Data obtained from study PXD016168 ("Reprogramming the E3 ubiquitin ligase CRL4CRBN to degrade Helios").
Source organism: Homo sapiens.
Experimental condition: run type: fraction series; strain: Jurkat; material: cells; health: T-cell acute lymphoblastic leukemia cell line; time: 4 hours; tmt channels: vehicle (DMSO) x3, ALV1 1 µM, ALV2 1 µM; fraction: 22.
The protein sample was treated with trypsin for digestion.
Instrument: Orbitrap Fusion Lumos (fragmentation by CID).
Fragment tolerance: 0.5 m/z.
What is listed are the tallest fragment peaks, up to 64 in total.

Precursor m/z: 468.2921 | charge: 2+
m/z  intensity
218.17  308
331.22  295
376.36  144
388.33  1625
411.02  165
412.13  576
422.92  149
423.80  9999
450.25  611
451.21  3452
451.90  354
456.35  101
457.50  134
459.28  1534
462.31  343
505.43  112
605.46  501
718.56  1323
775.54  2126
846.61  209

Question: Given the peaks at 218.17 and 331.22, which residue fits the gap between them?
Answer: Subtraction gives 113.05, which matches the residue mass of leucine or isoleucine (L/I) (113.08).

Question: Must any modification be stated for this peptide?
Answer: Yep: a TMT 6/10/11-plex tag on the N-terminus.

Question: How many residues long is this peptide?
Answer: Length: 7 residues.

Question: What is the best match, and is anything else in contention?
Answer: (tmt)-VLYLGAA - confident

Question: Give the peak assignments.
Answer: {"y3": 218.17, "y4": 331.22, "b3": 605.46, "b4": 718.56, "b5": 775.54, "b6": 846.61, "parent-H2O^2": 459.28}

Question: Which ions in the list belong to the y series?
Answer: y3 and y4.

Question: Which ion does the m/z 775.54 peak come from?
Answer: For m/z 775.54, the assignment is b5: the first 5 residues (VLYLG), charge 1+.

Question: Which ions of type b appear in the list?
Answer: b3, b4, b5 and b6.

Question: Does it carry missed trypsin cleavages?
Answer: Count: 0.